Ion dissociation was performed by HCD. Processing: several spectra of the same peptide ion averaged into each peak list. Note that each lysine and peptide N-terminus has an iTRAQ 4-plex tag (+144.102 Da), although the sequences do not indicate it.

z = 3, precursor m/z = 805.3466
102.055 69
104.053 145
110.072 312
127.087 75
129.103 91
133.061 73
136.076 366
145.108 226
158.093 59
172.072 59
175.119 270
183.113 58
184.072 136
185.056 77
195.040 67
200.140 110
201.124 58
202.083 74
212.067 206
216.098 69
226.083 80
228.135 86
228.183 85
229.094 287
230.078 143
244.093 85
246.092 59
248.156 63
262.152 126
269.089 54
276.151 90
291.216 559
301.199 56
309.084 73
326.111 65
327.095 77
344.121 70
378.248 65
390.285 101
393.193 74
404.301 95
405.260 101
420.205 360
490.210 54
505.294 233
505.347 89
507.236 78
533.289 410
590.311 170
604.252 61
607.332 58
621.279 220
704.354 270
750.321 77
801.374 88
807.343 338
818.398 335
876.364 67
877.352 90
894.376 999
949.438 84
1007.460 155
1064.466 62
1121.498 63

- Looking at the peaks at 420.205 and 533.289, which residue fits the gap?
  The gap amounts to 113.084; the matching residue is leucine or isoleucine (L/I) at residue mass 113.084.

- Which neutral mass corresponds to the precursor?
  Computed: 2413.018 Da. Method: (m/z − 1.00728) × 3.

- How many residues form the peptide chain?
  It contains 21 residues.

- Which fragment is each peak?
  y(1) +R 175.119
y(2) +S 262.152
y(3) +M 393.193
y(4) +N 507.236
y(5) +N 621.279
y(6) +E 750.321
y(7) +G 807.343
y(8) +S 894.376
y(9) +I 1007.460
y(10) +N 1121.498
b(1) +M 276.151
b(3) +SG 420.205
b(4) +I 533.289
b(5) +G 590.311
b(6) +N 704.354
b(7) +N 818.398
b(8) +M 949.438
b(9) +D 1064.466
y(1)-NH3 158.093
y(4)-NH3 490.210
y(5)-NH3 604.252
y(8)-H2O 876.364
y(8)-NH3 877.352
b(7)-NH3 801.374
a(1) 248.156
a(4) 505.294
internal GN 172.072
internal IS-H2O 183.113
internal NI-CO 200.140
internal IS 201.124
internal DN-CO 202.083
internal EN-CO 216.098
internal EN-H2O 226.083
internal NI 228.135
internal NN 229.094
internal DN 230.078
internal EN 244.093
internal NM 246.092
internal DNN 344.121
Imm-E 102.055
Imm-M 104.053
cleaved tag 145.108

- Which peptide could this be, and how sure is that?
  MSGIGNNMDDNNISGENNMSR
Probability: 99%

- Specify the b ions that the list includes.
  b1, b3, b4, b5, b6, b7, b8 and b9.

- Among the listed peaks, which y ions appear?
  y1, y2, y3, y4, y5, y6, y7, y8, y9 and y10.

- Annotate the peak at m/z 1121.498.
  The peak at m/z 1121.498 is y(10): the last 10 residues (NISGENNMSR), charge 1+.